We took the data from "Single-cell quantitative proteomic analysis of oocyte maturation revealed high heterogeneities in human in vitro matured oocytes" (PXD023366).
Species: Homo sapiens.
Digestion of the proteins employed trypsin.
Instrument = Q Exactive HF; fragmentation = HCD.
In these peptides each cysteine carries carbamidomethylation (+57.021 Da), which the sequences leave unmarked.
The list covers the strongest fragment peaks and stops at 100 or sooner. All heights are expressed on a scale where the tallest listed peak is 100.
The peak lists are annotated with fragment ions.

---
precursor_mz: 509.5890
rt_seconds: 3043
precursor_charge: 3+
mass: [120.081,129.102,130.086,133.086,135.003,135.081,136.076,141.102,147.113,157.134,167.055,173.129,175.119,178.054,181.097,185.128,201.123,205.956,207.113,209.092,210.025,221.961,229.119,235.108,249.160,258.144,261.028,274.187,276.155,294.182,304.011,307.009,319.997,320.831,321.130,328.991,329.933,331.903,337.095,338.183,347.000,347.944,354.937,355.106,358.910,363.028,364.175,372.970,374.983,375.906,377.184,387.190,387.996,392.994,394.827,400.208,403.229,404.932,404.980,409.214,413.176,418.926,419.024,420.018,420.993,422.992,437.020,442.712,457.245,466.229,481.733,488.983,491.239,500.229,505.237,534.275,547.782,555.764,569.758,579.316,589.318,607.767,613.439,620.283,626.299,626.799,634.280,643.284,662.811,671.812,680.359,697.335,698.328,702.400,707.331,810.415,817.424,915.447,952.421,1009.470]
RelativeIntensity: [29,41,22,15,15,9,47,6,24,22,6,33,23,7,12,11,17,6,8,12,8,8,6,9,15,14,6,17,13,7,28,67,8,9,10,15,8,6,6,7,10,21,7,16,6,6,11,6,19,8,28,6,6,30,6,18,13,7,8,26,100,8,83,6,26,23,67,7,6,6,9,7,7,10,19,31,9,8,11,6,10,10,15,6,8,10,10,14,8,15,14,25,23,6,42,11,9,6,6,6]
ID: unidentified
Observed mass: 1525.745 Da